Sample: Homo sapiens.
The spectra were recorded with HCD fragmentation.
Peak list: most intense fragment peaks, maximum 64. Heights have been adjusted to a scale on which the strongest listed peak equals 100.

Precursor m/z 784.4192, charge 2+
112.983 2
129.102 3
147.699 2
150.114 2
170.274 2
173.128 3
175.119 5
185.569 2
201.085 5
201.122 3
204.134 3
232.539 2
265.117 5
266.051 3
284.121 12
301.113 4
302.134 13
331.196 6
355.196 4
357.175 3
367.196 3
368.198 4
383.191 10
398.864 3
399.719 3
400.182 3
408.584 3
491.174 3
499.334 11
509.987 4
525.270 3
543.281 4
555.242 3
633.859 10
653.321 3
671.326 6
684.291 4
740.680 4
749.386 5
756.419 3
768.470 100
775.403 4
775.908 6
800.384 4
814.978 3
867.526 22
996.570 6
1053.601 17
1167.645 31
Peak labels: 173.128 -> int(TV-CO), 175.119 -> y1, 201.085 -> b2, 201.122 -> int(TV), 284.121 -> b3-H2O, 301.113 -> int(NGE), 302.134 -> b3, 367.196 -> int(PATP), 383.191 -> b4-H2O, 400.182 -> int(VNGE), 499.334 -> y4, 555.242 -> b6-NH3, 633.859 -> y12^2, 768.470 -> y7, 775.908 -> p-NH3^2, 800.384 -> b8, 996.570 -> y9, 1053.601 -> y10, 1167.645 -> y11
First choice: AETVNGEVPATPVKR (confidence 0.90)
Molecular formula: C67H114N20O23 | Calculated mass: 1566.8366 Da | Mass error: -8.1 ppm | Share of listed intensity explained: 68% | Cleavages seen: 8 of 14 | Protein match: RELT-like protein 1 (RELL1, Q8IUW5) | Species: Homo sapiens